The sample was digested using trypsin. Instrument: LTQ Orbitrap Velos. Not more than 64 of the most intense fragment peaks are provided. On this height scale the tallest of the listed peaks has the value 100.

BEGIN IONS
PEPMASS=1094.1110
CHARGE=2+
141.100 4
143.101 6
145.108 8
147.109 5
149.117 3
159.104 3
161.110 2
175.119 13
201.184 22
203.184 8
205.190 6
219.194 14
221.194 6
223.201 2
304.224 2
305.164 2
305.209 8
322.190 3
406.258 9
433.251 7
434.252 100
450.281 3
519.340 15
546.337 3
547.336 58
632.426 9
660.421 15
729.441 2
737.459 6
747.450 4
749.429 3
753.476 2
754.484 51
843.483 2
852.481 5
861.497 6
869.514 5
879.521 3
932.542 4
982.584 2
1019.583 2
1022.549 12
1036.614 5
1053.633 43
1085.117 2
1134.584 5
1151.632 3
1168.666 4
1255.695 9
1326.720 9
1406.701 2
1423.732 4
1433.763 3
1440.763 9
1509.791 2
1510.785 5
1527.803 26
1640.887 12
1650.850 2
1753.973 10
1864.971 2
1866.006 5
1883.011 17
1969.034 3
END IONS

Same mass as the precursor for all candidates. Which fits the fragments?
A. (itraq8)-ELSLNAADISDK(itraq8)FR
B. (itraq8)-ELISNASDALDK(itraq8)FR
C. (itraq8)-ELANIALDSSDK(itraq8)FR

Answer: B, (itraq8)-ELISNASDALDK(itraq8)FR. Matched b and y ion counts: 16 for A, 23 for B and 10 for C.

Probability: 99%
Fragment ions:
175.119: y1
305.164: y2-NH3
322.190: y2
406.258: a1
434.252: b1
519.340: a2
547.336: b2
632.426: a3
660.421: b3
729.441: b4-H2O
737.459: y3-NH3
747.450: b4
754.484: y3
843.483: b5-H2O
852.481: y4-NH3
861.497: b5
869.514: y4
932.542: b6
982.584: y5
1019.583: b7
1036.614: y6-NH3
1053.633: y6
1085.117: precursor-H2O++
1134.584: b8
1151.632: y7-NH3
1168.666: y7
1255.695: y8
1326.720: y9
1423.732: y10-NH3
1433.763: b11
1440.763: y10
1509.791: y11-H2O
1510.785: y11-NH3
1527.803: y11
1640.887: y12
1753.973: y13
1866.006: b12